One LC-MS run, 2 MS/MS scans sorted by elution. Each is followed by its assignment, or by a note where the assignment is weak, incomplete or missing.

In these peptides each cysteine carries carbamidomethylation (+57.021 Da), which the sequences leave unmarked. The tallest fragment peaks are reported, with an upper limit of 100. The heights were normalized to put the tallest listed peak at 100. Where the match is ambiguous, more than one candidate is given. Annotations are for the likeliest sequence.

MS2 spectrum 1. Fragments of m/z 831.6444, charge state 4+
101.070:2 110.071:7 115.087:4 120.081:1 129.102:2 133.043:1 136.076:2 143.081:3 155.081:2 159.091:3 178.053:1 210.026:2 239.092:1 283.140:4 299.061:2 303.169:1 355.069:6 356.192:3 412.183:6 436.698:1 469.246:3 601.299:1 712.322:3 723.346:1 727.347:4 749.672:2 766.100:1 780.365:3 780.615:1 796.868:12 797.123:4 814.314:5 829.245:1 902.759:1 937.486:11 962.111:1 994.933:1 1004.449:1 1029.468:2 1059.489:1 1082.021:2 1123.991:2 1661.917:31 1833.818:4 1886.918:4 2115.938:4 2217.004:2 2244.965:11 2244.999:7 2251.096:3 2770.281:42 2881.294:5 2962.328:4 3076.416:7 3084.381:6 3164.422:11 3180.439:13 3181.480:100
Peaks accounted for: none
Call: not identified
Measured neutral mass: 3322.548 Da

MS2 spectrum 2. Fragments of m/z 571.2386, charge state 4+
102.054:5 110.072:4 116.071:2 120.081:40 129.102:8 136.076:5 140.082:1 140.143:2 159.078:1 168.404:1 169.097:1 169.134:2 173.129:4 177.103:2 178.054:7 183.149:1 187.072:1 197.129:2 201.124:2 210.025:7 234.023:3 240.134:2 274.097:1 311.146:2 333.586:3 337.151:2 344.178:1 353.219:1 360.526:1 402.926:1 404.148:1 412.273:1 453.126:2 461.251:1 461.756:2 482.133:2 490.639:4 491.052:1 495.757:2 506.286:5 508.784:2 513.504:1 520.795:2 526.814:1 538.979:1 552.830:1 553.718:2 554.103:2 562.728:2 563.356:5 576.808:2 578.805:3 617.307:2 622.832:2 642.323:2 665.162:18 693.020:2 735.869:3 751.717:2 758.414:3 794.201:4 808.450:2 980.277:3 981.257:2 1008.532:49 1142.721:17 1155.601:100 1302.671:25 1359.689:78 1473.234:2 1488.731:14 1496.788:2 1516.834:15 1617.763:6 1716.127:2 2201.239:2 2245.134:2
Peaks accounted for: none
Call: no reliable match
Measured neutral mass: 2280.925 Da

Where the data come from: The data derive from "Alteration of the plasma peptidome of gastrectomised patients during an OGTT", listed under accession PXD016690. The origin of the sample is Homo sapiens. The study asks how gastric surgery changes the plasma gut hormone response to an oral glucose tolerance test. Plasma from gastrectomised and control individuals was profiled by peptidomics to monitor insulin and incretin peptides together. Conditions of this sample: material: blood plasma; extract: acetonitrile precipitation and HLB solid-phase extraction (peptides). The samples were not digested with a protease. The spectra were recorded on Q Exactive.